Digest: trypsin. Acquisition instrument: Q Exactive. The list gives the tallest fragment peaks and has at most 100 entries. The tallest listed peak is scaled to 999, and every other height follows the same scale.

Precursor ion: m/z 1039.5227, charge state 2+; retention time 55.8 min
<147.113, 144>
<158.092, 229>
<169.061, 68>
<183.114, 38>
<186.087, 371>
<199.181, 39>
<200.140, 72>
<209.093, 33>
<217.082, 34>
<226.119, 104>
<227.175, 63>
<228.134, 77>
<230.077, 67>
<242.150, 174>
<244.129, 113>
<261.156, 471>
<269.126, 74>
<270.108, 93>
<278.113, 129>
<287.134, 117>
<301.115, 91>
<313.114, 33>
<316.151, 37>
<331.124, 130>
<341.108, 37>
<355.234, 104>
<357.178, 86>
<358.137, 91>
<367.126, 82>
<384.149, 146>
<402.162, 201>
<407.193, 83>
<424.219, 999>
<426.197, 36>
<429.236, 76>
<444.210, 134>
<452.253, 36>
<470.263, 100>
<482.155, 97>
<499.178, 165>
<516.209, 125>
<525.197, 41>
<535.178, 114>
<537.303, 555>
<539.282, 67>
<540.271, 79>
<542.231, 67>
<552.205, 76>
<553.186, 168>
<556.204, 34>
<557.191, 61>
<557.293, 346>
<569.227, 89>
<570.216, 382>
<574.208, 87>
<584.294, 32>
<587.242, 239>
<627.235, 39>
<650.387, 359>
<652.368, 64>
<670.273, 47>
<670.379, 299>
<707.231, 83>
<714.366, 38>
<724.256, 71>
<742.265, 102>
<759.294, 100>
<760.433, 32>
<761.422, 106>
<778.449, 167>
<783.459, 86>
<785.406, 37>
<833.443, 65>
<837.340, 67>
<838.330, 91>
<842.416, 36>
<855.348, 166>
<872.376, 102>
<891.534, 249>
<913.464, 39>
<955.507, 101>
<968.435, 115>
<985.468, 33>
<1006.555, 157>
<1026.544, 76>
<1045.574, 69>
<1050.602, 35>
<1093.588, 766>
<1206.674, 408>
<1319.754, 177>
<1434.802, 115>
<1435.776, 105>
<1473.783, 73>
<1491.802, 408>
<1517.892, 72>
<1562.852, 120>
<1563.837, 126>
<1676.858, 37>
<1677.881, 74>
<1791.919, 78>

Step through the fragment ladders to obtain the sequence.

The 2+ precursor at m/z 1039.5227 corresponds to a neutral mass of 2077.031 Da.

We read the y series from the C-terminus, starting from water plus a proton (19.018):
y1 147.113: +128.095 = K
y2 261.156: +114.043 = N
y3 424.219: +163.063 = Y
y4 537.303: +113.084 = L/I
y5 650.387: +113.084 = L/I
y6 778.449: +128.062 = Q
y7 891.534: +113.085 = L/I
y8 1006.555: +115.021 = D
y9 1093.588: +87.033 = S
y10 1206.674: +113.086 = L/I
y11 1319.754: +113.080 = L/I
y13 1491.802: +172.048 = a gap that may be D + G (this step gives no order)
y14 1562.852: +71.050 = A
y16 1791.919: +229.067 = a gap that may be D + N (this step gives no order)
From the final y ion to the whole peptide (MH+): 286.12 = a gap (residues unknown)

b series, N-terminal end first, starting from the mass of a proton (1.007):
b2 186.087: +185.080 = a gap that may be A + N, or G + Q (this step gives no order)
b3 287.134: +101.047 = T
b4 402.162: +115.028 = D
b5 516.209: +114.047 = N
b6 587.242: +71.033 = A
b8 759.294: +172.052 = a gap that may be D + G (this step gives no order)
b9 872.376: +113.082 = L/I
b10 985.468: +113.092 = L/I

Sequence with mass gaps: [gap 185.080]TDNA[gap 172.052]LLSDLQLLYNK. L is written for L/I.

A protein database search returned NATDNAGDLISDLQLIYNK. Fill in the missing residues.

- NA: calculated 185.080, observed 185.080
- GD: calculated 172.048, observed 172.052
Calculated mass 2077.033 Da; observed 2077.031 Da.

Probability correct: 99%
Peak assignments:
147.113: y1
158.092: a2
169.061: b2-NH3
186.087: b2
199.181: LI-CO internal
217.082: TD internal
227.175: LI internal
230.077: DN internal
242.150: LQ internal
244.129: y2-NH3
261.156: y2
269.126: b3-H2O
270.108: b3-NH3
278.113: YN internal
287.134: b3
301.115: DNA internal
313.114: TDN-H2O internal
316.151: ISD internal
331.124: TDN internal
355.234: LQL internal
357.178: DLQ internal
358.137: DNAG internal
384.149: b4-H2O
402.162: b4
407.193: y3-NH3
424.219: y3
429.236: DLIS internal
444.210: SDLQ internal
470.263: DLQL internal
499.178: b5-NH3
516.209: b5
537.303: y4
569.227: b6-H2O
570.216: b6-NH3
587.242: b6
627.235: b7-NH3
650.387: y5
742.265: b8-NH3
759.294: b8
761.422: y6-NH3
778.449: y6
855.348: b9-NH3
872.376: b9
891.534: y7
968.435: b10-NH3
985.468: b10
1006.555: y8
1093.588: y9
1206.674: y10
1319.754: y11
1434.802: y12
1473.783: y13-H2O
1491.802: y13
1562.852: y14
1791.919: y16